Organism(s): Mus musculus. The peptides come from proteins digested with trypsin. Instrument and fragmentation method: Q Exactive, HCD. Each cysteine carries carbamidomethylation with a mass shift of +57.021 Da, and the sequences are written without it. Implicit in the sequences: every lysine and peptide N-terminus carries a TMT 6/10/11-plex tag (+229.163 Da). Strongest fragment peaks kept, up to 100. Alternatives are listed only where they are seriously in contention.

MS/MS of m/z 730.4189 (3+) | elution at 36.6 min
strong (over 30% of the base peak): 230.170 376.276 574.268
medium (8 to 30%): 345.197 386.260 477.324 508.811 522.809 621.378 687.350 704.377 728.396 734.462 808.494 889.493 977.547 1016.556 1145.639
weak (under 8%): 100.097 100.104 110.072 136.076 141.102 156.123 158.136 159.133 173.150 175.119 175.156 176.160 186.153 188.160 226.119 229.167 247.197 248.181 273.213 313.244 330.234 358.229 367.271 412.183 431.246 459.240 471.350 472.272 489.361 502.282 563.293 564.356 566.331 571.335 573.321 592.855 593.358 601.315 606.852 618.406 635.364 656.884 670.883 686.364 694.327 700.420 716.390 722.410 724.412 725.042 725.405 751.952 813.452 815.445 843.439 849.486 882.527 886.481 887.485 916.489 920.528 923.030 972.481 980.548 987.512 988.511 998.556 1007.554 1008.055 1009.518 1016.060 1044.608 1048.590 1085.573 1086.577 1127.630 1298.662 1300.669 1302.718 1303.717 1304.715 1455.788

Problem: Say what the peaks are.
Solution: y_1+ at 376.276, y_2+ at 477.324, y_3+ at 564.356, y_4+ at 621.378, y_5+ at 734.462, y_6+ at 849.486, y_7+ at 920.528, y_8+ at 977.547, y_9+ at 1048.590, y_10+ at 1145.639, y_10++ at 573.321, y_11++ at 751.952, y_12++ at 808.494, y_14++ at 923.030, b_1+ at 345.197, b_2+ at 459.240, b_3+ at 574.268, b_4+ at 687.350, b_5+ at 1044.608, b_5++ at 522.809, b_6++ at 571.335, b_7++ at 606.852, b_8++ at 635.364, b_9++ at 670.883, b_10+ at 1455.788, b_10++ at 728.396, b_12++ at 813.452, y_10-H2O+ at 1127.630, a_2+ at 431.246, prec-H2O+++ at 724.412, internal PAG at 226.119, internal PAGAD at 412.183, internal LK at 471.350, internal NDLK at 700.420, whole tag at 230.170

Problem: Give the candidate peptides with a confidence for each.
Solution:
#1 DNDLKPAGADLGSTK	0.99

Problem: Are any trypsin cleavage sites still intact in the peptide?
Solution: No.

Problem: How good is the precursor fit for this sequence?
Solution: The calculated m/z is 730.4175, so the error is +1.9 ppm.